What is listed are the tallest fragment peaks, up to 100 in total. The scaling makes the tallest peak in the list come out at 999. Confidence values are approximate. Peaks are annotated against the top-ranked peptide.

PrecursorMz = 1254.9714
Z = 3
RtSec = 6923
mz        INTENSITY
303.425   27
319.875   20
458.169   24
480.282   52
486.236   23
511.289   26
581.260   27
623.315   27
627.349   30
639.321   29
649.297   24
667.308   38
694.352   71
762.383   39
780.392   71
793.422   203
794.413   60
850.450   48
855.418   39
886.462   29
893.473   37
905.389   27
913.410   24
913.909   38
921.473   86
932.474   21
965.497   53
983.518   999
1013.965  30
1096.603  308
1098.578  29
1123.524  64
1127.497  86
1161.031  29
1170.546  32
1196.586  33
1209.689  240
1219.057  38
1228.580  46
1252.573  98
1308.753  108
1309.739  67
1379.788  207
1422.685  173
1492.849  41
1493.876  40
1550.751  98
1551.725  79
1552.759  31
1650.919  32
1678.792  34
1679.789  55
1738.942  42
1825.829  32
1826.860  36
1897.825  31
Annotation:
480.282: y(4)
627.349: y(5)
886.462: y(8)
983.518: y(9)
1096.603: y(10)
1209.689: y(11)
1308.753: y(12)
1379.788: y(13)
1492.849: y(14)
1650.919: y(16)
581.260: b(6)
694.352: b(7)
793.422: b(8)
850.450: b(9)
921.473: b(10)
1123.524: b(12)
1252.573: b(13)
1422.685: b(15)
1550.751: b(16)
1678.792: b(17)
1825.829: b(18)
913.410: b(18)^2
965.497: y(9)-H2O
1098.578: y(21)-NH3^2
1127.497: b(23)-NH3^2
1219.057: b(25)-H2O^2
667.308: PGTTFY internal
913.909: b(18)^2+i
1679.789: b(17)+i
Proposed peptide: AVSADHLVGASDEGIQQM(+15.99)AESGTIAVLLPGTTFYLGK
Posterior probability: 0.99
Runners-up: n/a
Modified residues: oxidation on M18 | Elemental formula: C165H264N42O56S | Calculated monoisotopic mass: 3761.8822 Da | Backbone bonds with an ion: 21 of 36 | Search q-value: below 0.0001 | Protein: Imidazolonepropionase (hutI, A0ABN3ZFY3) | Location: 267-303 | Species: Bacillus atrophaeus | Precursor neutral mass: 3761.892 Da | Order not fixed by the main ion series: A1-H6, S11-D12, G14-I15, A19-S21, G22-T23, G30-T32, Y34-K37

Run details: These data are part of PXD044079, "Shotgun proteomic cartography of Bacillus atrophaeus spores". Sample from Bacillus atrophaeus ATCC 9372. The sample: strain: ATCC 9372; material: spores; extract: SDS-PAGE single band, trypsin digest. The protein sample was treated with trypsin for digestion. Acquisition was done on Q Exactive HF.